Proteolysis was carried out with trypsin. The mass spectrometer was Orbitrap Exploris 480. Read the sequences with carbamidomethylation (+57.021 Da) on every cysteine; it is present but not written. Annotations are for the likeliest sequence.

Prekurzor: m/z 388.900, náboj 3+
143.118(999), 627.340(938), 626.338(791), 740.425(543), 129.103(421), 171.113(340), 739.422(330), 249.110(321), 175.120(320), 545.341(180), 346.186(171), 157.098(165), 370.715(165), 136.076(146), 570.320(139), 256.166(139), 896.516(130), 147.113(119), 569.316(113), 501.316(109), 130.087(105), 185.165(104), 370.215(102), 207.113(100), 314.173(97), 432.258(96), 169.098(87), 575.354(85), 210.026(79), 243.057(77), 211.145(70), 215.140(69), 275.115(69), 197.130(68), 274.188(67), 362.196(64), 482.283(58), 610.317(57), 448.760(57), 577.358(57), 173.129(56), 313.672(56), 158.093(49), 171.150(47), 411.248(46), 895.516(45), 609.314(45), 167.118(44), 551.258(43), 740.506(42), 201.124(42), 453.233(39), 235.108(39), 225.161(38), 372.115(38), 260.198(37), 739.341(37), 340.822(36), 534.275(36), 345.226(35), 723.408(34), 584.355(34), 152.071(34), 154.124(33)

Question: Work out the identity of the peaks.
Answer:
mz,ion
175.120,y(1)
274.188,y(2)
411.248,y(3)
482.283,y(4)
569.316,y(5)
626.338,y(6)
313.672,y(6)++
739.422,y(7)
370.215,y(7)++
895.516,y(9)
171.113,b(2)
158.093,y(1)-NH3
609.314,y(6)-NH3
143.118,a(2)
256.166,int VVG

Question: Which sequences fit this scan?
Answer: AVVGVIGSAHVR
Match confidence: very strong, 99%

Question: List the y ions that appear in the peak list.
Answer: y1, y2, y3, y4, y5, y6, y7 and y9.

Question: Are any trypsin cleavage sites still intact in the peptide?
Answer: Missed sites: 0.

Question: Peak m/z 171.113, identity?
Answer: The peak at m/z 171.113 is the ion b(2), which here means the first 2 residues (AV), charge 1+.